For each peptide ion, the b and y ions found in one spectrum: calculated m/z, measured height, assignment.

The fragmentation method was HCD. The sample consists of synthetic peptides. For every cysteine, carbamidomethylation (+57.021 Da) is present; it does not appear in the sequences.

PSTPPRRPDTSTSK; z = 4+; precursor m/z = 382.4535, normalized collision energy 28
647.331;6.7 (b12(2+))
621.333;2.3 (y11(2+))
596.807;3.4 (b11(2+))
523.272;4.7 (y5)
477.251;100.0 (y13(3+))
460.900;4.0 (b13(3+))
448.241;13.2 (y12(3+))
431.890;3.1 (b12(3+))
414.558;3.6 (y11(3+))
369.196;1.8 (b10(3+))
335.514;11.5 (b9(3+))
234.145;2.8 (y2)
185.092;2.7 (b2)
147.113;7.2 (y1)

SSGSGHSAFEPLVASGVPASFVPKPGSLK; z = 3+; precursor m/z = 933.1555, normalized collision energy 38
1570.750;4.0 (b17)
1471.681;5.0 (b16)
1327.628;4.7 (b14)
1256.591;8.8 (b13)
1227.710;43.4 (y12)
1197.608;3.5 (b25(2+))
1157.522;34.1 (b12)
1130.657;9.0 (y11)
1059.620;9.7 (y10)
947.385;69.2 (b10)
825.519;10.1 (y8)
818.343;21.9 (b9)
726.451;91.1 (y7)
671.274;14.1 (b8)
664.318;7.4 (b14(2+))
629.398;6.3 (y6)
628.799;12.4 (b13(2+))
614.358;8.8 (y12(2+))
600.237;13.0 (b7)
579.265;19.3 (b12(2+))
530.313;3.3 (y10(2+))
522.723;55.3 (b11(2+))
513.205;8.8 (b6)
501.303;100.0 (y5)
474.196;7.7 (b10(2+))
363.729;4.1 (y7(2+))
175.071;4.5 (b2)
147.113;10.1 (y1)

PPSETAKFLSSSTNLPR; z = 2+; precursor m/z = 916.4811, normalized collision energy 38
1421.775;18.7 (y13)
1320.727;28.6 (y12)
1249.690;40.7 (y11)
1121.595;100.0 (y10)
974.527;65.5 (y9)
971.520;4.3 (b9)
867.955;12.2 (y16(2+))
861.442;60.9 (y8)
819.428;4.8 (y15(2+))
774.410;25.3 (y7)
711.367;21.9 (b7)
687.378;4.8 (y6)
625.349;3.7 (y11(2+))
512.235;14.4 (b5)
411.187;23.9 (b4)
385.256;4.1 (y3)
282.145;13.7 (b3)
272.172;21.8 (y2)
195.113;5.1 (b2)
175.119;12.2 (y1)

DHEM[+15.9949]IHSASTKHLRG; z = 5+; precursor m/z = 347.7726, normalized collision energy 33
711.426;5.9 (y6)
610.378;15.0 (y5)
482.283;100.0 (y4)
478.767;13.3 (y9(2+))
435.251;9.0 (y8(2+))
399.733;29.1 (y7(2+))
382.136;26.8 (b3)
365.200;16.9 (y10(3+))
356.217;27.2 (y6(2+))
345.224;63.3 (y3)
305.693;13.3 (y5(2+))
253.093;41.7 (b2)
241.645;53.0 (y4(2+))
232.140;14.5 (y2)

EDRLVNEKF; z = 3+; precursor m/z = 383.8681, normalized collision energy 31
613.330;20.2 (b5)
537.267;43.0 (y4)
514.262;44.5 (b4)
423.224;18.7 (y3)
401.178;100.0 (b3)
294.181;77.4 (y2)
166.086;40.8 (y1)

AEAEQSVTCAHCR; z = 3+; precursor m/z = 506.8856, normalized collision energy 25
1118.483;0.6 (y9)
990.424;3.1 (y8)
903.392;1.9 (y7)
804.324;9.2 (y6)
724.306;6.6 (y12(2+))
703.276;3.6 (y5)
659.785;100.0 (y11(2+))
624.266;19.4 (y10(2+))
616.257;1.8 (b6)
559.745;19.2 (y9(2+))
543.246;2.2 (y4)
529.225;0.9 (b5)
495.716;16.4 (y8(2+))
472.209;2.6 (y3)
452.200;3.8 (y7(2+))
402.666;5.9 (y6(2+))
401.167;2.5 (b4)
352.142;1.3 (y5(2+))
335.150;2.3 (y2)
272.126;6.3 (y4(2+))
272.124;6.3 (b3)
236.608;0.1 (y3(2+))
201.087;34.7 (b2)
175.119;0.7 (y1)

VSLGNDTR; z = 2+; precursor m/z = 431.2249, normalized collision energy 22
762.374;75.9 (y7)
675.342;100.0 (y6)
586.283;0.6 (b6)
562.258;92.7 (y5)
505.237;13.4 (y4)
391.194;4.9 (y3)
381.691;15.5 (y7(2+))
357.213;3.2 (b4)
338.175;46.0 (y6(2+))
300.192;1.7 (b3)
276.167;6.1 (y2)
187.108;45.4 (b2)
175.119;1.9 (y1)

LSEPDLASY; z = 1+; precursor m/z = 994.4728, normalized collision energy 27
881.389;0.7 (y8)
813.399;8.0 (b8)
794.357;6.3 (y7)
726.367;27.6 (b7)
665.314;100.0 (y6)
655.330;22.5 (b6)
568.261;4.3 (y5)
542.246;25.1 (b5)
453.234;5.4 (y4)
427.219;3.9 (b4)
340.150;2.8 (y3)
330.166;11.0 (b3)
269.113;6.7 (y2)
201.123;5.8 (b2)
182.081;1.2 (y1)

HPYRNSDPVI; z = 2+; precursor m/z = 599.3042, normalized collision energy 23
1060.542;69.2 (y9)
963.489;33.8 (y8)
870.385;72.1 (b7)
533.757;100.0 (b9(2+))
530.775;51.6 (y9(2+))
484.223;26.1 (b8(2+))
435.696;31.0 (b7(2+))
328.223;50.8 (y3)
235.119;33.7 (b2)

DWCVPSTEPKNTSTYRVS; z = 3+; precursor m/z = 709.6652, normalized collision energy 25
1152.601;2.2 (y10)
1011.473;1.2 (b17(2+))
927.453;1.3 (y8)
913.441;33.6 (y16(2+))
833.426;22.8 (y15(2+))
813.410;1.1 (y7)
783.892;100.0 (y14(2+))
735.365;2.7 (y13(2+))
712.362;1.5 (y6)
691.849;2.1 (y12(2+))
641.325;1.4 (y11(2+))
576.804;3.2 (y10(2+))
561.213;2.3 (b4)
462.144;18.6 (b3)
302.114;14.6 (b2)
106.050;2.5 (y1)

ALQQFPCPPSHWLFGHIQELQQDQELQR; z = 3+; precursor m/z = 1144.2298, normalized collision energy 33
1868.925;7.3 (y15)
1721.857;8.1 (y14)
1664.835;5.2 (y13)
1527.776;11.4 (y12)
1495.722;16.1 (y24(2+))
1422.188;65.2 (y23(2+))
1414.692;30.2 (y11)
1373.661;7.7 (y22(2+))
1293.646;100.0 (y21(2+))
1286.634;14.2 (y10)
1245.120;10.2 (y20(2+))
1196.593;6.9 (y19(2+))
1157.591;18.6 (y9)
1153.077;7.2 (y18(2+))
1044.507;14.4 (y8)
916.448;12.8 (y7)
861.432;3.7 (y14(2+))
832.921;5.3 (y13(2+))
788.390;10.1 (y6)
673.363;42.0 (y5)
588.314;21.2 (b5)
545.304;4.2 (y4)
441.246;26.9 (b4)
416.262;10.6 (y3)
313.187;33.2 (b3)
303.178;6.6 (y2)
185.128;21.2 (b2)
175.119;15.3 (y1)

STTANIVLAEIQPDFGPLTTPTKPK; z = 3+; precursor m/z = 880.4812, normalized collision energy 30
1526.821;10.1 (y14)
1398.763;100.0 (y13)
1301.710;7.0 (y12)
1186.683;18.2 (y11)
1140.136;5.4 (y21(2+))
1039.615;23.1 (y10)
1026.572;19.1 (y19(2+))
982.593;19.2 (y9)
977.038;17.4 (y18(2+))
920.496;17.4 (y17(2+))
884.978;7.4 (y16(2+))
820.456;8.5 (y15(2+))
800.451;5.3 (b8)
772.456;11.1 (y7)
763.914;10.6 (y14(2+))
699.885;41.2 (y13(2+))
687.367;12.8 (b7)
671.409;17.0 (y6)
651.359;12.1 (y12(2+))
593.845;7.2 (y11(2+))
588.299;32.0 (b6)
570.361;37.9 (y5)
520.311;3.2 (y10(2+))
491.800;7.7 (y9(2+))
475.215;23.1 (b5)
361.172;10.3 (b4)
290.135;7.8 (b3)
244.166;40.9 (y2)
189.087;23.9 (b2)
147.113;12.5 (y1)

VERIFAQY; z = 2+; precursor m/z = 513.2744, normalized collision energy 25
926.473;4.0 (y7)
844.468;100.0 (b7)
797.430;6.5 (y6)
716.409;73.0 (b6)
645.372;44.7 (b5)
641.329;0.8 (y5)
528.245;1.2 (y4)
498.303;11.9 (b4)
422.737;24.5 (b7(2+))
385.219;6.9 (b3)
381.177;5.0 (y3)
358.708;13.0 (b6(2+))
323.190;2.5 (b5(2+))
310.140;9.9 (y2)
229.118;5.4 (b2)
182.081;62.6 (y1)

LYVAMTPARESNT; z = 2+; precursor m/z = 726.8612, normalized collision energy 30
1339.631;1.5 (y12)
1219.614;2.5 (b11)
1176.568;30.3 (y11)
1132.582;2.1 (b10)
1077.499;57.5 (y10)
1006.462;42.3 (y9)
875.422;51.5 (y8)
774.374;88.4 (y7)
679.348;2.1 (b6)
677.321;2.1 (y6)
667.332;0.5 (b12(2+))
606.284;2.9 (y5)
578.301;2.9 (b5)
450.183;0.9 (y4)
447.260;15.4 (b4)
438.215;2.1 (y8(2+))
387.691;4.2 (y7(2+))
376.223;36.0 (b3)
277.155;100.0 (b2)
234.108;2.0 (y2)
120.066;2.2 (y1)